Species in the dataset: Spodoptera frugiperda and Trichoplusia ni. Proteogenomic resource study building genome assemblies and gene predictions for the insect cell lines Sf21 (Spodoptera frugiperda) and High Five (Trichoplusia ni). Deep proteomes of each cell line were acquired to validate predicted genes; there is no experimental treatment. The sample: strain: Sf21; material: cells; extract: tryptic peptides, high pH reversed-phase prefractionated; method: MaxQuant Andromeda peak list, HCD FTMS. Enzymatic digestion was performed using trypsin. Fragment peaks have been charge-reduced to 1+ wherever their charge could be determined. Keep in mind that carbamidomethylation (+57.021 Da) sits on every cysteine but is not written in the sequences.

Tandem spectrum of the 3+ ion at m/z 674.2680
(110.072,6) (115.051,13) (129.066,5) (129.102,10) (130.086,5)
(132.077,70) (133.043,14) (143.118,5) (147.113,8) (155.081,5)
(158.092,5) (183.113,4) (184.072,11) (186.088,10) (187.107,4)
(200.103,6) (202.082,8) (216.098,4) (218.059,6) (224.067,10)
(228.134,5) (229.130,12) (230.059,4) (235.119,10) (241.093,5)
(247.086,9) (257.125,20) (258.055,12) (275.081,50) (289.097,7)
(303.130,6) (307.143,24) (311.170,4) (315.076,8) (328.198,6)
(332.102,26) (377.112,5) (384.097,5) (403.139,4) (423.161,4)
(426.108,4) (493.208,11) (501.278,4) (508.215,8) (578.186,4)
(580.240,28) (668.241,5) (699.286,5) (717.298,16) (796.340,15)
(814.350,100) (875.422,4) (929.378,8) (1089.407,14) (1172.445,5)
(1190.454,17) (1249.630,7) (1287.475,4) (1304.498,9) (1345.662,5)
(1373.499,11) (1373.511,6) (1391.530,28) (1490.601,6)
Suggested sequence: NCGAGAVSNTCDPHSGECK, probability 99%
Mods: only the fixed ones
Chemical formula: C76H121N27O32S3
Observed mass: 2019.782 Da
Termini: one end was not made by the enzyme
Identified fragments:
(110.072,6)(imm. H) (115.051,13)(?) (129.066,5)(internal GA) (129.102,10)(y1-18) (130.086,5)(y1-17)
(132.077,70)(?) (133.043,14)(imm. C(cam)) (143.118,5)(?) (147.113,8)(y1) (155.081,5)(?)
(158.092,5)(?) (183.113,4)(?) (184.072,11)(internal SN-18) (186.088,10)(internal GAG) (187.107,4)(internal VS)
(200.103,6)(internal AGA) (202.082,8)(internal SN) (216.098,4)(internal NT) (218.059,6)(internal CG) (224.067,10)(?)
(228.134,5)(internal GAV) (229.130,12)(?) (230.059,4)(?) (235.119,10)(internal PH) (241.093,5)(?)
(247.086,9)(a2) (257.125,20)(internal GAGA) (258.055,12)(b2-17) (275.081,50)(b2) (289.097,7)(internal CGA)
(303.130,6)(internal SNT) (307.143,24)(y2) (311.170,4)(?) (315.076,8)(b3-17) (328.198,6)(?)
(332.102,26)(b3) (377.112,5)(internal TCD) (384.097,5)(?) (403.139,4)(b4) (423.161,4)(?)
(426.108,4)(?) (493.208,11)(y4) (501.278,4)(?) (508.215,8)(internal PHSGE) (578.186,4)(?)
(580.240,28)(y5) (668.241,5)(internal PHSGEC) (699.286,5)(b8-18) (717.298,16)(b8) (796.340,15)(y7-18)
(814.350,100)(y7) (875.422,4)(?) (929.378,8)(y8) (1089.407,14)(y9) (1172.445,5)(y10-18)
(1190.454,17)(y10) (1249.630,7)(?) (1287.475,4)(b13-17) (1304.498,9)(b13) (1345.662,5)(?)
(1373.499,11)(?) (1373.511,6)(y12-18) (1391.530,28)(y12) (1490.601,6)(y13)